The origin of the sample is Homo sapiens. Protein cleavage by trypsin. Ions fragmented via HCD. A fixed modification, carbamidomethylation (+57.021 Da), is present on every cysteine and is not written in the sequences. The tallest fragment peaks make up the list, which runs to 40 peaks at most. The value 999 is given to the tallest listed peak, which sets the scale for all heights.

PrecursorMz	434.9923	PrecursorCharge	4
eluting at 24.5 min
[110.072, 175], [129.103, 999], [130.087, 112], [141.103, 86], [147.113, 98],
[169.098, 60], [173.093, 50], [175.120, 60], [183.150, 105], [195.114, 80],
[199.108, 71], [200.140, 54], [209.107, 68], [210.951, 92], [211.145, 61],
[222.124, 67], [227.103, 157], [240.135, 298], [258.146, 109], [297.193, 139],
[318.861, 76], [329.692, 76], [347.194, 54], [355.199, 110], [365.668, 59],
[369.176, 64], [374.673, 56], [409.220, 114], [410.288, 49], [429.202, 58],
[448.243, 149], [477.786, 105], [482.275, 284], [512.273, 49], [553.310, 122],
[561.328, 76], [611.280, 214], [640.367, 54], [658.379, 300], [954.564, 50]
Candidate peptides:
* (ac)-EKEPEKPAKPLTAEK - 0.99
Intensity explained: 52% | Source protein: Stromal membrane-associated protein 1 (SMAP1, Q8IYB5) | Protein's organism: Homo sapiens | Order not shown by the fragments: E1-E3, P4-K6, P7-K9, A13-E14
Assignments: 129.103 = y1-H2O, 130.087 = y1-NH3, 147.113 = y1, 258.146 = y2-H2O, 297.193 = int KPA, 318.861 = y9+++, 329.692 = y6++, 347.194 = y3, 355.199 = int KEP, 429.202 = b3, 448.243 = y4, 477.786 = y9++, 512.273 = int PLTAE, 561.328 = y5, 640.367 = y6-H2O, 658.379 = y6, 954.564 = y9